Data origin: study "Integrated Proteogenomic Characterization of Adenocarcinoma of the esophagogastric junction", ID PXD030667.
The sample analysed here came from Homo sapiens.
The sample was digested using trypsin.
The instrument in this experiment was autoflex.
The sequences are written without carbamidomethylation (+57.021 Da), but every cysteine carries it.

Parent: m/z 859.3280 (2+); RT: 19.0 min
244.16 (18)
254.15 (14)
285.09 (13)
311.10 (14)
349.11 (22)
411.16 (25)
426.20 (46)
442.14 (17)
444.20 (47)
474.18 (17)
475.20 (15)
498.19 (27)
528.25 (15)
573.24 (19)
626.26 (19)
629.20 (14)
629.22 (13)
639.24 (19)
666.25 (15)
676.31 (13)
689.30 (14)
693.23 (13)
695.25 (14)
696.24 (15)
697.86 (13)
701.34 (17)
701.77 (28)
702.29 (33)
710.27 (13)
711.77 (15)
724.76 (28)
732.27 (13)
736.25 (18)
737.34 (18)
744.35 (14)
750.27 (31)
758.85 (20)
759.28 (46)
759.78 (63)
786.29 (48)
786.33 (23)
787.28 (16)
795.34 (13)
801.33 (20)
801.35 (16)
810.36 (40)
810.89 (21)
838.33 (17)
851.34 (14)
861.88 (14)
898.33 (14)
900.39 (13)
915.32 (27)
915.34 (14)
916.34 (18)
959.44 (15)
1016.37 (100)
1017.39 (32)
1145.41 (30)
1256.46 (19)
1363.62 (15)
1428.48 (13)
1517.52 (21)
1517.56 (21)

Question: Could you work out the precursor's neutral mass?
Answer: That works out to 1716.641 Da: (m/z − 1.00728) × 2.

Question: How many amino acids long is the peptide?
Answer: Residue count: 15.

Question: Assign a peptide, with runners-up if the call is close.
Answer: SLAGDEETECQSS[+79.9663]PK
Match confidence: 90%
Lower-ranked matches: SLAGDEETECQS[+79.9663]SPK (5%)

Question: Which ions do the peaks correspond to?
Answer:
- 1016.37: y8
- 759.78: y13++ iso1
- 786.29: y6
- 444.20: b5
- 426.20: b5-H2O
- 759.28: y13++
- 702.29: b7
- 750.27: y13-H2O++
- 1145.41: y9
- 915.32: y7
- 498.19: y4
- 411.16: y3
- 1517.56: y13
- 573.24: b6
- 1256.46: y10-H2O
- 626.26: y5
- 244.16: y2
- 254.15: b3-H2O
- 695.25: y11++
- 629.22: y10-NH3++
- 1428.48: y12-H2O

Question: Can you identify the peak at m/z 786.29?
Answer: The ion at m/z 786.29 is y6, corresponding to the last 6 residues (CQSSPK), charge 1+.

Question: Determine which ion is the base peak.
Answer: The ion observed at m/z 1016.37 is y8. It represents the last 8 residues (TECQSSPK), charge 1+.

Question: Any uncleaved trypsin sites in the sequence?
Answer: Missed cleavages: none.